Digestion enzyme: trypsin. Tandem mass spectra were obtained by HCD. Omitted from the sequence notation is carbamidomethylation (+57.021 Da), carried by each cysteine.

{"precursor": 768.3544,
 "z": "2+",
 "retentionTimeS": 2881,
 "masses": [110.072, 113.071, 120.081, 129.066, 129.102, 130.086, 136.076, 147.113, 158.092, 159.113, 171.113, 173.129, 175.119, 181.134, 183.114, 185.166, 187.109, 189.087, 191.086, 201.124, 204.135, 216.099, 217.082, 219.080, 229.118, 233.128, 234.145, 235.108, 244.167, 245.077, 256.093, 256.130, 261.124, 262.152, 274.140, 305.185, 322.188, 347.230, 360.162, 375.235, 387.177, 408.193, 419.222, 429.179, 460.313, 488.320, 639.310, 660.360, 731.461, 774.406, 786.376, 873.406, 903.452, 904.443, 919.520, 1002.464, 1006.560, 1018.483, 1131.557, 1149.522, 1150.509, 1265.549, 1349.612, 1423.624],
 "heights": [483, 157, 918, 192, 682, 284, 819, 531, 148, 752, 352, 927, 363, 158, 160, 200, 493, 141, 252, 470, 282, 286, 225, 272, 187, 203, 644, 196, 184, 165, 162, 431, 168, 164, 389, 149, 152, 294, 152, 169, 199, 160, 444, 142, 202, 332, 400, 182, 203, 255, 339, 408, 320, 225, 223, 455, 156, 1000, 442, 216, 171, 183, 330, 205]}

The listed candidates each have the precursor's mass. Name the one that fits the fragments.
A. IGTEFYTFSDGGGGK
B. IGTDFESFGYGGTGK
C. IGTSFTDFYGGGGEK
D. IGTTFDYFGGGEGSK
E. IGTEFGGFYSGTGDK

Answer: B

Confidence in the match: almost certain, 99%
Peaks accounted for: imm. F 120.08 | imm. Y 136.08 | y1-H2O 129.10 | y1 147.11 | y2-NH3 187.11 | y10 1002.46 | y5 419.22 | y9 873.41 | y7 639.31 | b2 171.11 | y8 786.38 | internal GGT 216.10 | y1-NH3 130.09 | y2 204.14 | y11 1149.52 | a3 244.17 | y3 305.19
Probably co-isolated: SVSMLDENGDILSR (2+, m/z 768.38): y1 175.12 | y2 262.15 | b3 274.14 | y3 375.24 | y4 488.32 | y7 774.41 | y8 903.45 | y9 1018.48 | y10 1131.56